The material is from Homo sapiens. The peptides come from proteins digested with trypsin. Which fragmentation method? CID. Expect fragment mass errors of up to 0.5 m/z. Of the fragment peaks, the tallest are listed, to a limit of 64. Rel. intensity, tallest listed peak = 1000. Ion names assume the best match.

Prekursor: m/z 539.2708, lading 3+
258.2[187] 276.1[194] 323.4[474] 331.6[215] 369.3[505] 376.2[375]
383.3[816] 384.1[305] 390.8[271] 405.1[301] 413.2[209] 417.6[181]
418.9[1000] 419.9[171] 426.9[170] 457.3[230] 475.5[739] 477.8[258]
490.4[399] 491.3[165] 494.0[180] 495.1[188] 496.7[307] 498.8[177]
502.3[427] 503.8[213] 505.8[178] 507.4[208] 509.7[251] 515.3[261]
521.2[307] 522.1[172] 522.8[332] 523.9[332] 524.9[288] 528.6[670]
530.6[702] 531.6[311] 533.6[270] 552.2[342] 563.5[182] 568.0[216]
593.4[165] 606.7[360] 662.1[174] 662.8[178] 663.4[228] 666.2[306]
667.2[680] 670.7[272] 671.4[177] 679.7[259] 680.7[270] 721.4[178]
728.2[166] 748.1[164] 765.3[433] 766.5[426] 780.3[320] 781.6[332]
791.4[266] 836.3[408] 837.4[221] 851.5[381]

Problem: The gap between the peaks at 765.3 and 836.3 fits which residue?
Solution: The residue matching the gap of 71.0 is alanine (A), residue mass 71.0.

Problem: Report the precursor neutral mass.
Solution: Applying (m/z − 1.00728) × 3 yields 1614.791 Da.

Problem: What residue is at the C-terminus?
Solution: It is glutamate (E).

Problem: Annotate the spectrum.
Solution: 276.1 is y2; 405.1 is y3; 418.9 is b5^2; 475.5 is b6^2; 552.2 is y4; 606.7 is b8^2; 666.2 is b3; 667.2 is y5; 670.7 is b9^2; 765.3 is b4; 780.3 is y6; 836.3 is b5; 837.4 is b5 M+1; 851.5 is y7

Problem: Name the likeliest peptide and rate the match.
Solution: (+229.16)-LC(+57.02)YVALDFEQE
Reliability: 90%

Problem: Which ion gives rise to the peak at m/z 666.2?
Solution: m/z 666.2, ion b3, the first 3 residues (LCY), charge 1+.

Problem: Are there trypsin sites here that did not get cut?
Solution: There are none.

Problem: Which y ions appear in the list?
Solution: y2, y3, y4, y5, y6 and y7.